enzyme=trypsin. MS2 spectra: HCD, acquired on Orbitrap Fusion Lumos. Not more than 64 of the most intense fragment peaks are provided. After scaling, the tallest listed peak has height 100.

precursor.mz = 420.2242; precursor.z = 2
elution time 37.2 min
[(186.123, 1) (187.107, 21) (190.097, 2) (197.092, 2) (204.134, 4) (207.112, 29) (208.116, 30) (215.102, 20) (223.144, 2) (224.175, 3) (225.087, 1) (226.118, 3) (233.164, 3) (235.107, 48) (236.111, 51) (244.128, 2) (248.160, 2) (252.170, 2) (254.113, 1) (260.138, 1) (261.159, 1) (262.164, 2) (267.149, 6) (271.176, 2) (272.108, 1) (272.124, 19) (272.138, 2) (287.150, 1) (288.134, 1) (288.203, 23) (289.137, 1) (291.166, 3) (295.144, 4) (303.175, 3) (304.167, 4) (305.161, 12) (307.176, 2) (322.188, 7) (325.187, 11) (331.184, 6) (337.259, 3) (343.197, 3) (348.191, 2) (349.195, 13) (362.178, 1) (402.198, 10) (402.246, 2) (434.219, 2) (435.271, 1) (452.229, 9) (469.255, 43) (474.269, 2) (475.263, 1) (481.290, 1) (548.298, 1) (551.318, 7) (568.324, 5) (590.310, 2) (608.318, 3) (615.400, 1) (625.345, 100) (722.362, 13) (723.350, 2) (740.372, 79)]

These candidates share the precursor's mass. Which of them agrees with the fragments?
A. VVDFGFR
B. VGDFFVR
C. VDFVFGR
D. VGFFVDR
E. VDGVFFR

E. Looking at matched b and y ions, we get 2 for A, 3 for B, 4 for C, 2 for D and 7 for E.

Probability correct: 99%
Ions assigned: a2 = 187.107; b2-H2O = 197.092; b2 = 215.102; a3 = 244.128; b3-H2O = 254.113; int FF-CO = 267.149; b3 = 272.124; int FF = 295.144; int GVF = 304.167; y2-NH3 = 305.161; y2 = 322.188; y6-NH3(2+) = 362.178; y3-NH3 = 452.229; y3 = 469.255; y4 = 568.324; y5-NH3 = 608.318; y5 = 625.345; y6-H2O = 722.362; y6-NH3 = 723.350; y6 = 740.372